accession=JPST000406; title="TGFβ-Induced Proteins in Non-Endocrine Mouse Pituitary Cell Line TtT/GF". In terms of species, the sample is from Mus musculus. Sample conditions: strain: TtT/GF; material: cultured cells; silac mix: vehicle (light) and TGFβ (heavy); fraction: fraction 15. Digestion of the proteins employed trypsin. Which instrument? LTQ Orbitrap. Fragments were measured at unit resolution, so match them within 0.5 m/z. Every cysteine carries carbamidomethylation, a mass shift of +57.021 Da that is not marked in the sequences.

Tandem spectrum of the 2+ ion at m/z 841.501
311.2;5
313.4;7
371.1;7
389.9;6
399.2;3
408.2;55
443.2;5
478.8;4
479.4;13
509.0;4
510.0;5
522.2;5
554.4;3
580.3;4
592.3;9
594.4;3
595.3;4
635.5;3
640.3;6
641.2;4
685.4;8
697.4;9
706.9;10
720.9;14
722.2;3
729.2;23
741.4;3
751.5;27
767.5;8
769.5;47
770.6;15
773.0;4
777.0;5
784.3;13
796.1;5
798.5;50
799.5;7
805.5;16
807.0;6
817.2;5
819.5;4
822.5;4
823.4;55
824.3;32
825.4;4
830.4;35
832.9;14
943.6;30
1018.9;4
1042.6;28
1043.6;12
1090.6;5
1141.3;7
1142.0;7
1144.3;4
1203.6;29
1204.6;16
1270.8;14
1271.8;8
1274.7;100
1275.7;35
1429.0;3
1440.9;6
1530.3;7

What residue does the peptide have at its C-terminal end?
Lysine, K.

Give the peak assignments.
[(311.2, "y3"), (408.2, "y4"), (479.4, "y5"), (592.3, "y6"), (729.2, "y7"), (830.4, "y8"), (943.6, "y9"), (1042.6, "y10"), (1270.8, "y12"), (685.4, "y13^2"), (1440.9, "y14"), (720.9, "y14^2"), (640.3, "b6"), (1090.6, "b10"), (1203.6, "b11"), (1274.7, "b12"), (722.2, "b7-NH3"), (1043.6, "y10 iso1"), (1204.6, "b11 iso1"), (1271.8, "y12 iso1"), (1275.7, "b12 iso1")]

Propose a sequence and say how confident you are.
LQAVEVVITHLAPGTK(+6)
Confidence in the match: 99%

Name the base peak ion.
Peak m/z 1274.7 -> b12: the first 12 residues (LQAVEVVITHLA), charge 1+.

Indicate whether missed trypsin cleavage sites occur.
There are none.

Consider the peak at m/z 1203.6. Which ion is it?
The annotation at m/z 1203.6 is b11, which stands for the first 11 residues (LQAVEVVITHL), charge 1+.

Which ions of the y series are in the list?
y3, y4, y5, y6, y7, y8, y9, y10, y12, y13 and y14.